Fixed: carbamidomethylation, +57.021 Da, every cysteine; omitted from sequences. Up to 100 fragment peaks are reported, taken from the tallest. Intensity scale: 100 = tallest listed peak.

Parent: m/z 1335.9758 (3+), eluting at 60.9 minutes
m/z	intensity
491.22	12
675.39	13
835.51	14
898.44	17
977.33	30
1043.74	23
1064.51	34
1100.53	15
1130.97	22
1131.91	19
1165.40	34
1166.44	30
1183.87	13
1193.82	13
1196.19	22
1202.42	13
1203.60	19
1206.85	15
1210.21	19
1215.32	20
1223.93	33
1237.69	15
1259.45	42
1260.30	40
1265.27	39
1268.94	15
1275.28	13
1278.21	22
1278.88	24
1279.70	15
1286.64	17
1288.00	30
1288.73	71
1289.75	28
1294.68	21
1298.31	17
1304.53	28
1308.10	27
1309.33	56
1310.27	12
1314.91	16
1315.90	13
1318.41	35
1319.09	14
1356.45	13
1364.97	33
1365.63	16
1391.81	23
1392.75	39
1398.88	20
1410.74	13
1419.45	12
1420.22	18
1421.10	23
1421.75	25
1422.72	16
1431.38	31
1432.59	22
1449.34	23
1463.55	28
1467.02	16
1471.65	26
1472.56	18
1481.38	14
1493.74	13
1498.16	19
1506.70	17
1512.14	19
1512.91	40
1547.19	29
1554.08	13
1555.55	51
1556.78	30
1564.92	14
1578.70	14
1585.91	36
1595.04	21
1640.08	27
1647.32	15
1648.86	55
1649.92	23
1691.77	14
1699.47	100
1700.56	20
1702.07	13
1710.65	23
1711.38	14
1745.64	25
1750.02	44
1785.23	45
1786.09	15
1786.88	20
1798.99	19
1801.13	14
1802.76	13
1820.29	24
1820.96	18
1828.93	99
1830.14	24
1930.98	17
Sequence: (+27.99)-NAHSATTWSGQYVGGAEARINTQWLLTSGTTEANAWK, probability 0.15 / NAHS(+27.99)ATTWSGQYVGGAEARINTQWLLTSGTTEANAWK, probability 0.10
Measured neutral mass: 4004.906 Da
Ions assigned for the first candidate:
1555.55 y29^2
1785.23 y33^2
1259.45 y23^2
1265.27 y35^3
1064.51 y10
1165.40 y11
1364.97 b25^2
1431.38 b13
1288.00 y24^2
977.33 y9
1166.44 y11 M+1
1308.10 b24^2
1471.65 b27^2 or b14-NH3
1745.64 b17
1043.74 b20^2
1421.10 b26^2
1130.97 y20^2
1215.32 b23^2
1512.14 y28^2
1100.53 b21^2
1419.45 y26^2

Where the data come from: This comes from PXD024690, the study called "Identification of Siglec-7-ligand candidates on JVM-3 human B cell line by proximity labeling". The sample derives from Homo sapiens. Protein cleavage by trypsin. The spectra come from LTQ Orbitrap Elite, and fragmentation was by CID. MS2 resolution: low (0.5 m/z tolerance).